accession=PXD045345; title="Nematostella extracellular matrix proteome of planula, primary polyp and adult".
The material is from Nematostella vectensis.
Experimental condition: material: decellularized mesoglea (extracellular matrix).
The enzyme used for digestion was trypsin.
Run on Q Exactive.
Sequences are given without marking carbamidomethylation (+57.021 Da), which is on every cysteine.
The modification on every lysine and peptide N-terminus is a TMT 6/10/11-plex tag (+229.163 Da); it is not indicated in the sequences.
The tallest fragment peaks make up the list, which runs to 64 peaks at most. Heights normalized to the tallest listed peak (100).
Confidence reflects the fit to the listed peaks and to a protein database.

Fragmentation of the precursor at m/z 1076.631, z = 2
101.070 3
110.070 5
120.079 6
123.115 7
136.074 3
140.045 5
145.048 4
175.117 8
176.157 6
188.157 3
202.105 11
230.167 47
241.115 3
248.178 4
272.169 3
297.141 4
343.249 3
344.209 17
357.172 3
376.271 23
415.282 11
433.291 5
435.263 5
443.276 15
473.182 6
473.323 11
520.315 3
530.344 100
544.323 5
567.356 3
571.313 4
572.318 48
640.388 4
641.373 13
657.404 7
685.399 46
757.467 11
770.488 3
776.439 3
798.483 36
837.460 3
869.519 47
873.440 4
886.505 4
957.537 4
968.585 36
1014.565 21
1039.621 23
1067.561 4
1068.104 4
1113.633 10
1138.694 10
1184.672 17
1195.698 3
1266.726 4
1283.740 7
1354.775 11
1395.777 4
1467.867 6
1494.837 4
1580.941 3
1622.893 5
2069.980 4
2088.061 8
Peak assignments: [(376.271, "y1 +K"), (433.291, "y2 +G"), (530.344, "y3 +P"), (757.467, "y5 +VQ"), (886.505, "y6 +E"), (957.537, "y7 +A"), (1014.565, "y8 +G"), (1113.633, "y9 +V"), (1184.672, "y10 +A"), (1283.740, "y11 +V"), (1354.775, "y12 +A"), (1467.867, "y13 +I"), (1580.941, "y14 +I"), (344.209, "b1 +N"), (443.276, "b2 +V"), (572.318, "b3 +E"), (685.399, "b4 +I"), (798.483, "b5 +I"), (869.519, "b6 +A"), (968.585, "b7 +V"), (1039.621, "b8 +A"), (1138.694, "b9 +V"), (1395.777, "b12 +GAE"), (640.388, "y4-18"), (641.373, "y4-17"), (415.282, "a2"), (544.323, "a3"), (657.404, "a4"), (770.488, "a5"), (357.172, "int. EVQ"), (101.070, "imm. Q"), (230.167, "intact tag")]
Leading candidate: NVEIIAVAVGAEVQPGK
Assignment confidence: 0.99
Chemical formula: C91[13C]8H168N22[15N]2O28; Calculated mass: 2151.2669 Da; Matched intensity: 80%; Bonds covered: 15 of 16; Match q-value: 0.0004; Source protein: VWFA domain-containing protein (NEMVEDRAFT_v1g207953, A7S7E3); Position in protein: 3264-3280; Neutral mass: 2151.247 Da